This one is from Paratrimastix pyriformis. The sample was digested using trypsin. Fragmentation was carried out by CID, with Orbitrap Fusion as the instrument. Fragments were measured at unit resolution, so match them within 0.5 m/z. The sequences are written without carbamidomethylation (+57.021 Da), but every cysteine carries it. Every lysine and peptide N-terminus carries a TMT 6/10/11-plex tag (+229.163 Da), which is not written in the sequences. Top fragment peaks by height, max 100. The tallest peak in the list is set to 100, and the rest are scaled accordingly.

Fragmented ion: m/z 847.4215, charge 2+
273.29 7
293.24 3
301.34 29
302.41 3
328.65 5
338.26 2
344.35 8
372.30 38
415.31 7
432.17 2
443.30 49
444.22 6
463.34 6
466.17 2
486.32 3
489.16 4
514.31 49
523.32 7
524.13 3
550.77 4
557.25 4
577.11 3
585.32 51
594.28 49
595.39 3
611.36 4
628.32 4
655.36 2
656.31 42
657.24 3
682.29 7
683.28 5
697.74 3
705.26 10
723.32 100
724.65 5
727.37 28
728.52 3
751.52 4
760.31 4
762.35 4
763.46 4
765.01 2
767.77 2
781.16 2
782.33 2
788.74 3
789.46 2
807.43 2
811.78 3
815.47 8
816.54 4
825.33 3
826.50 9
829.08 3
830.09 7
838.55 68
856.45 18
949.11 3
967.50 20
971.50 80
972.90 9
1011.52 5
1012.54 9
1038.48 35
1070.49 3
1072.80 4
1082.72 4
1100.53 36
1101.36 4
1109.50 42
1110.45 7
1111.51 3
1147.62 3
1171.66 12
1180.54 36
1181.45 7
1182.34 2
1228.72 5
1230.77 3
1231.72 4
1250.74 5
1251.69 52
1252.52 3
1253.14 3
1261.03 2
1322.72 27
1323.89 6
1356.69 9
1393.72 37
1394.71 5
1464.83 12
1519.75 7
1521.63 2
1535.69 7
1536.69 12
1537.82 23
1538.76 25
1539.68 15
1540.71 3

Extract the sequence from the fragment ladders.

For precursor m/z 847.4215 and charge 2+: neutral mass 1692.828 Da.

The y-ion series, read from the C-terminus, with a start of 19.018 (water plus a proton):
y2 338.26: +319.24 = a gap that may be R + Y (this step gives no order)
y3 466.17: +127.91 = Q
y4 523.32: +57.15 = G
y5 594.28: +70.96 = A
y6 723.32: +129.04 = E
y8 967.50: +244.18 = a gap that may be D + E, or F + P, or L/I + M, or M(+15.99) + P (this step gives no order)
y9 1038.48: +70.98 = A
y10 1109.50: +71.02 = A
y11 1180.54: +71.04 = A
y12 1251.69: +71.15 = A
y13 1322.72: +71.03 = A
y14 1393.72: +71.00 = A
Difference between MH+ and the last y ion: 300.12 = A with the terminal +229.16

b ions read from the N-terminal end; the starting point is a proton (1.007):
b1 301.34: +300.33 = A with the terminal +229.16
b2 372.30: +70.96 = A
b3 443.30: +71.00 = A
b4 514.31: +71.01 = A
b5 585.32: +71.01 = A
b6 656.31: +70.99 = A
b7 727.37: +71.06 = A
b8 856.45: +129.08 = E
b9 971.50: +115.05 = D
b10 1100.53: +129.03 = E
b11 1171.66: +71.13 = A
b12 1228.72: +57.06 = G
b13 1356.69: +127.97 = Q
b14 1519.75: +163.06 = Y
Gap between the last b ion and the whole peptide (MH+, less water): 156.08 = R

AAAAAAAEDEAGQYR, calculated mass 1692.827 Da, is the peptide that was matched.

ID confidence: very strong, 99%
Matched peaks: y2+ = 338.26; y3+ = 466.17; y4+ = 523.32; y5+ = 594.28; y6+ = 723.32; y8+ = 967.50; y9+ = 1038.48; y10+ = 1109.50; y11+ = 1180.54; y12+ = 1251.69; y13+ = 1322.72; y14+ = 1393.72; b1+ = 301.34; b2+ = 372.30; b3+ = 443.30; b4+ = 514.31; b5+ = 585.32; b6+ = 656.31; b7+ = 727.37; b8+ = 856.45; b9+ = 971.50; b10+ = 1100.53; b11+ = 1171.66; b12+ = 1228.72; b13+ = 1356.69; b14+ = 1519.75; y6-H2O+ = 705.26; a1+ = 273.29; a2+ = 344.35; a3+ = 415.31; a4+ = 486.32; a6+ = 628.32; parent-H2O++ = 838.55; b3+ M+1 = 444.22; y4+ M+1 = 524.13; y5+ M+1 = 595.39; b6+ M+1 = 657.24; b7+ M+1 = 728.52; b10+ M+1 = 1101.36; y10+ M+1 = 1110.45; y11+ M+1 = 1181.45; y12+ M+1 = 1252.52; y13+ M+1 = 1323.89; y14+ M+1 = 1394.71